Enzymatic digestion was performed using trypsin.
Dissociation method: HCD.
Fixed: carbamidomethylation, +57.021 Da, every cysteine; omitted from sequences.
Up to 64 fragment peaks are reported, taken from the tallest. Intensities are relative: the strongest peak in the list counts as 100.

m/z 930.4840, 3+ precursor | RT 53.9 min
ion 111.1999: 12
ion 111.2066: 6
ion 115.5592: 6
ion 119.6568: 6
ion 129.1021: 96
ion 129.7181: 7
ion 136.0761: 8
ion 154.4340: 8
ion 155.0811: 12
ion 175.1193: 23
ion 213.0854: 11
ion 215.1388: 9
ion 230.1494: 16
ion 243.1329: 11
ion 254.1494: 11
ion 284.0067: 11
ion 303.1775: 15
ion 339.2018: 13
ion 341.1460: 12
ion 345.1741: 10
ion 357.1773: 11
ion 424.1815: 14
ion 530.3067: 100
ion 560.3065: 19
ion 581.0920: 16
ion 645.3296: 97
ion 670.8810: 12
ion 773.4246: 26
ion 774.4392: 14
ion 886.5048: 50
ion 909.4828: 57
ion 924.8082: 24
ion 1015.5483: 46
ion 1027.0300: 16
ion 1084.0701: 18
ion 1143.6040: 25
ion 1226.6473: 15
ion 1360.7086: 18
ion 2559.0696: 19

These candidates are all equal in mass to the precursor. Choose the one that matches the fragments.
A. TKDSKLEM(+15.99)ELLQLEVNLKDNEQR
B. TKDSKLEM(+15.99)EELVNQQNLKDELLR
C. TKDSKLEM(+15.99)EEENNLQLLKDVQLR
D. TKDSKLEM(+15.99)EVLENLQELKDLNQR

The peptide is TKDSKLEM(+15.99)EVLENLQELKDLNQR (D). Ion matches (b and y): 6 for A, 4 for B, 4 for C and 11 for D.

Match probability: 98%
Identified fragments: 530.3067 y4 | 645.3296 y5 | 886.5048 y7 | 1015.5483 y8 | 773.4246 y6 | 1143.6040 y9 | 924.8082 precursor-NH3+++ | 175.1193 y1 | 560.3065 b5 | 230.1494 b2 | 303.1775 y2 | 357.1773 int LEN | 243.1329 int LE | 345.1741 b3 | 215.1388 int LE-CO